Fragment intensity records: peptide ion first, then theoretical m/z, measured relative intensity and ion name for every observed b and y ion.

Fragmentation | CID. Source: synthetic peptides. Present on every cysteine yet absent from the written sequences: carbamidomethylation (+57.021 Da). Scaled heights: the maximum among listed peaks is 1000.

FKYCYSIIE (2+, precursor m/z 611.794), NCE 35
261.145 600 "y2"
276.171 170 "b2"
300.136 30 "b4^2"
374.229 70 "y3"
381.668 10 "b5^2"
425.184 30 "b6^2"
439.234 50 "b3"
461.261 120 "y4"
481.726 270 "b7^2"
538.268 830 "b8^2"
599.265 170 "b4"
624.324 110 "y5"
762.328 290 "b5"
784.355 30 "y6"
849.360 120 "b6"
947.418 330 "y7"
962.444 1000 "b7"
1075.513 760 "y8"

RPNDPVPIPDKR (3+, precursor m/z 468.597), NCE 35
152.111 30 "y2^2"
175.119 40 "y1"
242.119 10 "b4^2"
254.161 10 "b2"
258.150 120 "y4^2"
290.646 180 "b5^2"
303.214 240 "y2"
340.180 90 "b6^2"
363.219 1000 "y6^2"
388.706 280 "b7^2"
412.753 20 "y7^2"
418.241 10 "y3"
445.248 70 "b8^2"
461.279 380 "y8^2"
483.231 520 "b4"
515.294 550 "y4"
551.288 60 "b10^2"
580.284 450 "b5"
628.378 30 "y5"
679.352 780 "b6"
725.430 790 "y6"
889.489 40 "b8"
1101.569 40 "b10"

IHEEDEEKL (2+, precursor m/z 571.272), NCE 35
251.150 240 "b2"
260.197 50 "y2"
380.193 60 "b3"
381.679 20 "y6^2"
389.239 80 "y3"
505.725 170 "b8^2"
509.235 80 "b4"
514.730 1000 "y8^2"
518.282 80 "y4"
624.262 120 "b5"
633.309 50 "y5"
753.305 130 "b6"
762.352 80 "y6"
882.348 320 "b7"
891.394 480 "y7"
1010.443 30 "b8"

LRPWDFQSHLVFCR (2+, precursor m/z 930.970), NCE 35
270.192 40 "b2"
335.150 10 "y2"
482.218 70 "y3"
553.325 40 "b4"
581.286 70 "y4"
584.288 70 "b9^2"
597.298 40 "y9^2"
640.830 110 "b10^2"
654.811 10 "y10^2"
668.352 940 "b5"
690.365 100 "b11^2"
694.370 60 "y5"
747.851 30 "y11^2"
763.899 60 "b12^2"
796.377 160 "y12^2"
815.420 30 "b6"
831.429 90 "y6"
843.914 30 "b13^2"
874.428 50 "y13^2"
918.461 90 "y7"
943.478 40 "b7"
1030.510 60 "b8"
1046.520 60 "y8"
1167.569 40 "b9"
1193.588 1000 "y9"
1280.653 50 "b10"
1308.615 80 "y10"
1379.722 90 "b11"
1526.790 20 "b12"
1591.747 300 "y12"
1686.821 20 "b13"

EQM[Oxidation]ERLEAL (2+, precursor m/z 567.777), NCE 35
203.139 310 "y2"
258.108 30 "b2"
332.182 60 "y3"
402.189 10 "b6^2"
439.226 60 "y7^2"
445.266 80 "y4"
466.711 190 "b7^2"
502.229 1000 "b8^2"
601.367 130 "y5"
690.288 40 "b5"
730.409 100 "y6"
803.372 80 "b6"
877.445 120 "y7"
932.414 250 "b7"
1003.451 40 "b8"

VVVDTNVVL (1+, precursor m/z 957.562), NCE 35
298.213 21 "b3"
413.239 93 "b4"
545.329 144 "y5"
628.330 196 "b6"
660.356 175 "y6"
727.398 732 "b7"
759.425 31 "y7"
826.467 1000 "b8"

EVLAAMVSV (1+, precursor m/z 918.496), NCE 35
342.202 10 "b3"
484.277 70 "b5"
506.264 20 "y5"
577.301 30 "y6"
615.317 350 "b6"
690.385 50 "y7"
714.385 1000 "b7"
801.417 540 "b8"

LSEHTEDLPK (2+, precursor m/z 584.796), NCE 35
201.123 30 "b2"
244.166 410 "y2"
357.250 700 "y3"
420.217 390 "y7^2"
463.217 10 "b8^2"
467.225 380 "b4"
472.277 200 "y4"
484.738 330 "y8^2"
511.743 30 "b9^2"
528.254 820 "y9^2"
568.273 110 "b5"
601.319 170 "y5"
697.315 110 "b6"
702.367 580 "y6"
812.342 1000 "b7"
839.426 400 "y7"
925.426 620 "b8"
968.468 150 "y8"
1022.479 20 "b9"
1055.500 40 "y9"

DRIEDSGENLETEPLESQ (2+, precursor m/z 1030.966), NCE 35
363.151 20 "y3"
514.262 30 "b4"
573.288 690 "y5"
629.289 60 "b5"
702.330 90 "y6"
716.321 40 "b6"
773.342 20 "b7"
803.378 120 "y7"
849.894 10 "b15^2"
902.385 120 "b8"
914.416 220 "b16^2"
932.421 150 "y8"
957.932 190 "b17^2"
973.453 20 "y17^2"
1016.428 50 "b9"
1045.505 30 "y9"
1129.512 320 "b10"
1159.548 60 "y10"
1258.555 320 "b11"
1345.612 30 "y12"
1359.602 200 "b12"
1432.644 30 "y13"
1488.645 1000 "b13"
1547.671 20 "y14"
1698.782 90 "b15"
1789.797 10 "y16"
1827.824 100 "b16"
1914.856 10 "b17"